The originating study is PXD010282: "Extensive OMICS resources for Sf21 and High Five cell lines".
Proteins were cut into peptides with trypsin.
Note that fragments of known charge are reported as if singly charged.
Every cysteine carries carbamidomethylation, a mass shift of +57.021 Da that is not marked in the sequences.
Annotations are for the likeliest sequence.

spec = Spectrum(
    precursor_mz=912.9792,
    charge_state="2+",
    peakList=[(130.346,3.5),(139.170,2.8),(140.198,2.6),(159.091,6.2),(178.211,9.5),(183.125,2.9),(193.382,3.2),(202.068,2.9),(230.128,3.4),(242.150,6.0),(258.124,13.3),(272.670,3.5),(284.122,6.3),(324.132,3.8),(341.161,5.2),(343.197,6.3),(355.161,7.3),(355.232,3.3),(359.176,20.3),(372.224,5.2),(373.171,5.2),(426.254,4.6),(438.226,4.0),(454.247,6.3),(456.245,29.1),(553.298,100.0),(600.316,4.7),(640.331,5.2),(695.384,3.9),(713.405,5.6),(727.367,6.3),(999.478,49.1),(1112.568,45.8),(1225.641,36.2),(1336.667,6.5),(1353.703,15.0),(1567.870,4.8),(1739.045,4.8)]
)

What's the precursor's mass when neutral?
1823.944 Da, found by subtracting 1.00728 from the m/z and multiplying the difference by 2.

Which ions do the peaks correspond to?
- immonium W, 159.09
- a2, 230.13
- int LQ, 242.15
- b2, 258.12
- b3-H2O, 341.16
- int TLQ, 343.20
- b3, 359.18
- b4-H2O, 454.25
- y4, 456.25
- y5, 553.30
- b5, 600.32
- y6, 640.33
- b6-H2O, 695.38
- b6, 713.41
- y7, 727.37
- y10, 999.48
- y11, 1112.57
- y12, 1225.64
- y13-NH3, 1336.67
- y13, 1353.70

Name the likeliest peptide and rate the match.
1. WATLQLISGQSSPPPDK 99%